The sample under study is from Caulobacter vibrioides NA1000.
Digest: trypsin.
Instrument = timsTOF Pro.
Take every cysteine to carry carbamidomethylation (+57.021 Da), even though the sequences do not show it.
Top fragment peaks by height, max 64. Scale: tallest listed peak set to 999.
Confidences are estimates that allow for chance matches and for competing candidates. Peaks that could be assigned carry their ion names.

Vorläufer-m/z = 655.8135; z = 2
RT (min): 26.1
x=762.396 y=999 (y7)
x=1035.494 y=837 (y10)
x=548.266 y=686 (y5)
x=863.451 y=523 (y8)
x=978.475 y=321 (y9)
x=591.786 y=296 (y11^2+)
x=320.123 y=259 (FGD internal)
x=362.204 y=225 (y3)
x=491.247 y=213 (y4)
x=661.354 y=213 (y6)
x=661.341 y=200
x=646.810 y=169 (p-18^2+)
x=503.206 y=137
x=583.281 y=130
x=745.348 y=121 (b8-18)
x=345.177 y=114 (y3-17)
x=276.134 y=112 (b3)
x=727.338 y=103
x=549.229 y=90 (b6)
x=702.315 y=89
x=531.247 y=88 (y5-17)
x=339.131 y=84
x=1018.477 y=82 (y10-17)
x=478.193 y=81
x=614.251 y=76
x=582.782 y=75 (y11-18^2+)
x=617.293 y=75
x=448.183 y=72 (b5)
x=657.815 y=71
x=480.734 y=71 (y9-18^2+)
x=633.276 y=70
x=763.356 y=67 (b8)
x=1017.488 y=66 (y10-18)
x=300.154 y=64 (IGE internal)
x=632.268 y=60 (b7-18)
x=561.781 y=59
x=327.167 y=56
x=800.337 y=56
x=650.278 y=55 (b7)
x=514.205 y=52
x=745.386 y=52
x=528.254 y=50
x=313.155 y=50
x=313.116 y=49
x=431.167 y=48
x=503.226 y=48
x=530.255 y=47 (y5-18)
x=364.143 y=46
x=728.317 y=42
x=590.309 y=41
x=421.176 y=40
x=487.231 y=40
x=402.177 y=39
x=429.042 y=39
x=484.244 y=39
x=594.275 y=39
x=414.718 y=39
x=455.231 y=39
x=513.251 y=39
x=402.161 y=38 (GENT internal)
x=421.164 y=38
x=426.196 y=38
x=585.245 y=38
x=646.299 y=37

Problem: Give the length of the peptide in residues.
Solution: Peptide length = 13 residues.

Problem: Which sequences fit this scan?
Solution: {"GAFGDTTIGENTK": "99%"}

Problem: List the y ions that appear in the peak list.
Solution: y3, y4, y5, y6, y7, y8, y9, y10 and y11.